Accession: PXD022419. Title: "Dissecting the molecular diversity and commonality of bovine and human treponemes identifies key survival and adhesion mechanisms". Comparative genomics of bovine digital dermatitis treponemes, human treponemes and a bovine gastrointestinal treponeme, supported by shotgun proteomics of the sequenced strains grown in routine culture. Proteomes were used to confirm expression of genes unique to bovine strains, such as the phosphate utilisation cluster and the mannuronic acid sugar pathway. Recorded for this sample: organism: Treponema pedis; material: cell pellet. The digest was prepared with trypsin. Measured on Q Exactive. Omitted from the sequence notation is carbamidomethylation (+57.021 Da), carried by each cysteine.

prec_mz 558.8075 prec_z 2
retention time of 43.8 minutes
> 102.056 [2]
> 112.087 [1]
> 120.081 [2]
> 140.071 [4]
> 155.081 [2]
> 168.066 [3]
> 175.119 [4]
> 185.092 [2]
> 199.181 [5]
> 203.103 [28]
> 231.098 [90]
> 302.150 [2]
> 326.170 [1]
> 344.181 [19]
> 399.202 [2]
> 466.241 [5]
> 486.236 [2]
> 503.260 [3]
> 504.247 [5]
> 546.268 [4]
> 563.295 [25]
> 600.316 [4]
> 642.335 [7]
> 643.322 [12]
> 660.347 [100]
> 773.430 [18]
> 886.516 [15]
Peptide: ETIKVFHDK (prob. 95%)
Chemical formula: C51H81N13O15
Precursor error: +2.6 ppm
Bonds covered: 4 of 8
Neutral mass: 1115.600 Da
Order not shown by the fragments: E1-T2, K4-V5, H7-K9
Labelled peaks: 102.06 -> a1 | 120.08 -> imm(F) | 203.10 -> a2 | 231.10 -> b2 | 326.17 -> b3-H2O | 344.18 -> b3 | 399.20 -> y3 | 546.27 -> y4 | 773.43 -> y6 | 886.52 -> y7